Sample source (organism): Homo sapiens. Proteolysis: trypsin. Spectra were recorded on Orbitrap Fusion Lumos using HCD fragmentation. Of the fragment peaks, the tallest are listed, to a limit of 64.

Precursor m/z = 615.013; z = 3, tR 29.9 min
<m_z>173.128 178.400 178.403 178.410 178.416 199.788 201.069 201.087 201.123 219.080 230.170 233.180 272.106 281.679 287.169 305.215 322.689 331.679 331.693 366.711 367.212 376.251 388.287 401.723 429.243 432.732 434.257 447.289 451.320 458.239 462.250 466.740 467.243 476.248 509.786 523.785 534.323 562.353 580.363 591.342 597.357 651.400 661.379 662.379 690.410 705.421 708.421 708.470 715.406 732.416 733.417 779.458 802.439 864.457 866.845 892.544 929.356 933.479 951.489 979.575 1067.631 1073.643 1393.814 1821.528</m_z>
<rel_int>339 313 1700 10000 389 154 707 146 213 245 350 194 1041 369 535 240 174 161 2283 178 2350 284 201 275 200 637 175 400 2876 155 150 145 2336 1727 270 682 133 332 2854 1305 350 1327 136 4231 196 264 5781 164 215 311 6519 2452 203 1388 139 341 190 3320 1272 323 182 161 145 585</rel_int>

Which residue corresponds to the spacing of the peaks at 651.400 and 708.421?
The residue mass of glycine (G) is 57.021, which matches the gap of 57.021.

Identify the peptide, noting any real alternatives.
[+304.2071]-AASGAAMSLAGAEK[+304.2071], 0.99

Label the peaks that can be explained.
173.128 -> int(SL-CO), 201.069 -> int(MS-H2O), 201.087 -> int(AE), 201.123 -> int(SL), 219.080 -> int(MS), 281.679 -> y(2)-H2O++, 305.215 -> tag ion, 376.251 -> b(1)+, 447.289 -> b(2)+, 451.320 -> y(1)+, 534.323 -> b(3)+, 562.353 -> y(2)-H2O+, 580.363 -> y(2)+, 591.342 -> b(4)+, 651.400 -> y(3)+, 662.379 -> b(5)+, 690.410 -> y(4)-H2O+, 705.421 -> a(6)+, 708.421 -> y(4)+, 715.406 -> b(6)-H2O+, 733.417 -> b(6)+, 779.458 -> y(5)+, 864.457 -> b(7)+, 892.544 -> y(6)+, 933.479 -> b(8)-H2O+, 951.489 -> b(8)+, 979.575 -> y(7)+

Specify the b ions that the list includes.
b1, b2, b3, b4, b5, b6, b7 and b8.